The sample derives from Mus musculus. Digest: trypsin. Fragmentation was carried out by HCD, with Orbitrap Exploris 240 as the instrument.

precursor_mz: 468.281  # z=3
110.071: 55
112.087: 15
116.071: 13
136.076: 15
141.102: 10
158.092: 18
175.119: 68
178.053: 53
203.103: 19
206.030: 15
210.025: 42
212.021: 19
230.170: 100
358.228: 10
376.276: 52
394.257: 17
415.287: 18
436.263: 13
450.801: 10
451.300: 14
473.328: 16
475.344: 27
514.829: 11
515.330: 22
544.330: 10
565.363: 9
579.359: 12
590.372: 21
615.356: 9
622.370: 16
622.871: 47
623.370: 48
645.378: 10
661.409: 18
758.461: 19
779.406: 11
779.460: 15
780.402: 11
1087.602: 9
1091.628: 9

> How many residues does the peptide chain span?
A total of 9 residues.

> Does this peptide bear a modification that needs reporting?
Yes. The peptide carries the following: a TMT 6/10/11-plex tag on K4 and a TMT 6/10/11-plex tag on K9.

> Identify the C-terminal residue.
That is lysine (K).

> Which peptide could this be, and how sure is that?
TEGK[TMT6plex]PADVK[TMT6plex]
Match probability: 99%

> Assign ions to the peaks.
{"203.103": "a2", "230.170": "cleaved tag", "376.276": "y1", "475.344": "y2", "590.372": "y3", "645.378": "b4", "661.409": "y4", "758.461": "y5"}

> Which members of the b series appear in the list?
b4.

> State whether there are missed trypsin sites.
None present.